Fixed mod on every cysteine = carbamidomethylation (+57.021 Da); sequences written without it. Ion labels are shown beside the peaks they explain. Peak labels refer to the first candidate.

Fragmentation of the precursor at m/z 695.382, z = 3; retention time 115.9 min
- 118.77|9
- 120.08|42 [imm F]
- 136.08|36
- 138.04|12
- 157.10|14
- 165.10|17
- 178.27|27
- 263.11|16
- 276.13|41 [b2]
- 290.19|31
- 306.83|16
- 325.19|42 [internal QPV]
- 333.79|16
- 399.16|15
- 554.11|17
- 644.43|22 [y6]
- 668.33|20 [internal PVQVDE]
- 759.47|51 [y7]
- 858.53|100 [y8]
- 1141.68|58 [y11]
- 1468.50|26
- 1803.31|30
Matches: {"FQPVQVDEPSVVDTVAILK": "strong"}
Mods: none; Chemical formula: C95H154N22O30; Calculated monoisotopic mass: 2083.1201 Da; Matched intensity: 57%; Bonds covered: 5 of 18; Organism: Staphylococcus aureus; Order not shown by the fragments: F1-Q2, P3-E8, P9-V11, T14-K19

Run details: Biological source: Staphylococcus aureus. The proteins underwent trypsin digestion. Data were collected on Orbitrap Fusion Lumos.